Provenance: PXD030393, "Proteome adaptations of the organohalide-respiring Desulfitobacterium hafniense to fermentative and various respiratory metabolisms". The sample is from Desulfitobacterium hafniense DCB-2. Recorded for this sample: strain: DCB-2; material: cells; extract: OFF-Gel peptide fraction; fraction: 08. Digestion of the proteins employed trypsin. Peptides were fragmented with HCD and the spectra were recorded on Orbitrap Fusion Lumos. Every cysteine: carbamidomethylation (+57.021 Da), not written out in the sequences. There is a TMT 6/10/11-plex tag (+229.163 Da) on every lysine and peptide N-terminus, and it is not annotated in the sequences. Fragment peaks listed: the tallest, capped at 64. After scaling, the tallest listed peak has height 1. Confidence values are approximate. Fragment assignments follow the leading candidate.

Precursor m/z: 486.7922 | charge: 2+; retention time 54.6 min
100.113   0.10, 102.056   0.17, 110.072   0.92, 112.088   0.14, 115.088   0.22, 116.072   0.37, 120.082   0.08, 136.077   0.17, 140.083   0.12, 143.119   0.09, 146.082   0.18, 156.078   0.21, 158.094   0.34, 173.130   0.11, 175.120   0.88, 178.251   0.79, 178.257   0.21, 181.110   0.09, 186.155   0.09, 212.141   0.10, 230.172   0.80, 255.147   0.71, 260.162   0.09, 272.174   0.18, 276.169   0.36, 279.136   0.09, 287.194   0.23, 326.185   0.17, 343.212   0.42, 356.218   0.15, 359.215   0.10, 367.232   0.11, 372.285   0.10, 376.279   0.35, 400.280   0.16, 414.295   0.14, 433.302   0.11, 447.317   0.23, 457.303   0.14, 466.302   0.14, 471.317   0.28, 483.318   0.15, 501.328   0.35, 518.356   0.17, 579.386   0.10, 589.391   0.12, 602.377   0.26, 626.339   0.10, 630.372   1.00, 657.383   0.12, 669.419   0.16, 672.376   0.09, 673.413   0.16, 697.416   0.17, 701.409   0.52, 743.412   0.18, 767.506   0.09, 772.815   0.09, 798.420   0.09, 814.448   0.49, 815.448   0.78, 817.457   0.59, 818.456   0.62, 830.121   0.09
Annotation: 175.120 = y1 +R, 272.174 = y2 +P, 343.212 = y3 +A, 287.194 = b1 +G, 400.280 = b2 +L, 501.328 = b3 +T, 630.372 = b4 +E, 701.409 = b5 +A, 158.094 = y1-NH3, 255.147 = y2-NH3, 326.185 = y3-NH3, 483.318 = b3-H2O, 372.285 = a2, 602.377 = a4, 673.413 = a5, 102.056 = Imm-E, 112.088 = Imm-R-NH3, 230.172 = intact tag
Putative peptide: GLTEAPR - 99%
Precursor mass error: +9.8 ppm
Bonds covered: 6 of 6
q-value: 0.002
Protein match: Elongation factor Tu (tuf, B8G1W4)
Taxon: Desulfitobacterium hafniense
Order not shown by the fragments: none